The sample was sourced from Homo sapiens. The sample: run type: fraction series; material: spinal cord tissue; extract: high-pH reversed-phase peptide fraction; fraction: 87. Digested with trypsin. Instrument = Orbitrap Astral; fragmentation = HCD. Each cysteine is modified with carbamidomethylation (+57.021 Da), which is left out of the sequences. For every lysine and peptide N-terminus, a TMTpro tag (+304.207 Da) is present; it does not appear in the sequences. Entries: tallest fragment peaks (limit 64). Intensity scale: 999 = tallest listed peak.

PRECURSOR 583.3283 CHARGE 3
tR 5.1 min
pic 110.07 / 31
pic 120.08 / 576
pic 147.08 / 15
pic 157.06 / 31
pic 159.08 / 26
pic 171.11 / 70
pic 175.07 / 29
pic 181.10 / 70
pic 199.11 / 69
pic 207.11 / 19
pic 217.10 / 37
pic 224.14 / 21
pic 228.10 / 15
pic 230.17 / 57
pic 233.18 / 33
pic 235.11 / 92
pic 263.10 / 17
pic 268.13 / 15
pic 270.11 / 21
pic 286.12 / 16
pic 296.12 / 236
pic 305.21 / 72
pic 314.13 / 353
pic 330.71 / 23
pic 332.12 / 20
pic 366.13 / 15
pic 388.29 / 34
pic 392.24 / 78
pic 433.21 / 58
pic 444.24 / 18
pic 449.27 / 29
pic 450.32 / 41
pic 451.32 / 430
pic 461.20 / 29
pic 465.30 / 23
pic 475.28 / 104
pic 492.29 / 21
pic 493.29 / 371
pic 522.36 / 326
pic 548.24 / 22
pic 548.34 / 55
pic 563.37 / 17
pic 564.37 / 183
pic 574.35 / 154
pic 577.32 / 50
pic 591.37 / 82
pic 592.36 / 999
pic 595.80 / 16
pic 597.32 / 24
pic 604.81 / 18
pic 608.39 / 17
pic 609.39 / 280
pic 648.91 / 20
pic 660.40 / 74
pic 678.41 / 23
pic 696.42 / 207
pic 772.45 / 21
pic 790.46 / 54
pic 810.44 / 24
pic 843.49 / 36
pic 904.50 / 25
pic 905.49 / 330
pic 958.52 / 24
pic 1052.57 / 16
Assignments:
120.08 → imm(F)
147.08 → int(SS-CO)
157.06 → int(SS-H2O)
159.08 → int(SA)
171.11 → int(PT-CO)
175.07 → int(SS)
181.10 → int(PT-H2O)
199.11 → int(PT)
207.11 → int(FS-CO)
217.10 → int(FS-H2O)
235.11 → int(FS)
263.10 → int(DF)
296.12 → int(PTD-H2O)
305.21 → intact tag
314.13 → int(PTD)
392.24 → b(1)
451.32 → y(1)
461.20 → int(PTDF)
465.30 → a(2)
475.28 → b(2)-H2O
493.29 → b(2)
522.36 → y(2)
564.37 → a(3)
574.35 → b(3)-H2O
577.32 → precursor-H2O^3+
592.36 → b(3)
609.39 → y(3)
678.41 → y(4)-H2O
696.42 → y(4)
772.45 → b(5)-H2O
790.46 → b(5)
843.49 → y(5)
905.49 → b(6)
958.52 → y(6)
1052.57 → b(7)
Best candidate: STVPTDFSSAK (firm, 99%)
Modified residues: only the fixed ones
Elemental formula: C65[13C]14H128N14[15N]4O25
Precursor error: -1.1 ppm
Matched intensity: 86%
Cleavages seen: 9 of 10
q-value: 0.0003
From protein: Leukocyte surface antigen CD47 (CD47, Q08722)
Protein positions: 75-85
Precursor neutral mass: 1746.963 Da